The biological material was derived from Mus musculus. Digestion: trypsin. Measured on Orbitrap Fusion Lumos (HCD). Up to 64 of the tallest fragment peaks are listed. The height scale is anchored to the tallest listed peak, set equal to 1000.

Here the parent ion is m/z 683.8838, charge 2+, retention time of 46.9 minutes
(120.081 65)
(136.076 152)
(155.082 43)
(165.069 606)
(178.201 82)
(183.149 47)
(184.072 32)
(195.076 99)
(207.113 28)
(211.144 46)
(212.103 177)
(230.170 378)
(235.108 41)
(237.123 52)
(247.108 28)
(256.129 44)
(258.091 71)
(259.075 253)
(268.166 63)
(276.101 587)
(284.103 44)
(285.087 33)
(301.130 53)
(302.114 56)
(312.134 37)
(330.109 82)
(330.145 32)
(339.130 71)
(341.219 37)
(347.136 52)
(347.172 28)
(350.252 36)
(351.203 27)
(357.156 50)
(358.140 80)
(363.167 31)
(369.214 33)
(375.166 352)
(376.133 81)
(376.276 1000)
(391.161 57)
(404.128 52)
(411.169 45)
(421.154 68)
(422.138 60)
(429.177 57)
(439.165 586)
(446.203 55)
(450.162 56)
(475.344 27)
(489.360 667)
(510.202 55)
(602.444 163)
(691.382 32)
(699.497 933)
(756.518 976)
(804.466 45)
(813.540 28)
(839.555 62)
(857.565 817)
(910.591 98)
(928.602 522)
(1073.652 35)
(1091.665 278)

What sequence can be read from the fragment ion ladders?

Precursor at m/z 683.8838 and 2+, hence neutral mass 1365.753 Da.

y ladder from the C-terminus, baseline water + proton = 19.018:
y1 376.276: +357.258 = K(+229.16)
y2 489.360: +113.084 = L/I
y3 602.444: +113.084 = L/I
y4 699.497: +97.053 = P
y5 756.518: +57.021 = G
y6 857.565: +101.047 = T
y7 928.602: +71.037 = A
y8 1091.665: +163.063 = Y
Mass difference, last y ion to MH+: 275.10 = a gap (could be M(+15.99) + Q, in either order)

b ladder (N-terminus first), start = proton (1.007):
b2 276.101: +275.094 = a gap (could be M(+15.99) + Q, in either order)
b3 439.165: +163.064 = Y
b4 510.202: +71.037 = A

Together the steps give <gap 275.094>YATGPLLK(tmt), with each open stretch written as its mass. Mass does not tell L from I, so L stands for either.

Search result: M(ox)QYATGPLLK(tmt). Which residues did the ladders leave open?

- M(ox)Q: calculated 275.094, observed 275.094
The peptide's calculated mass is 1365.753 Da.

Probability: 99%
Fragment assignments:
imm. Y 136.076
GP internal 155.082
PL-CO internal 183.149
YA-CO internal 207.113
PL internal 211.144
b2-CH4SO 212.103
cleaved tag 230.170
YA internal 235.108
TGP internal 256.129
b2-H2O 258.091
b2-NH3 259.075
GPL internal 268.166
b2 276.101
QYA internal 363.167
TGPL internal 369.214
b3-CH4SO 375.166
y1 376.276
a3 411.169
b3-H2O 421.154
b3-NH3 422.138
b3 439.165
b4-CH4SO 446.203
y2 489.360
b4 510.202
y3 602.444
y4 699.497
y5 756.518
y6-H2O 839.555
y6 857.565
y7-H2O 910.591
y7 928.602
y8-H2O 1073.652
y8 1091.665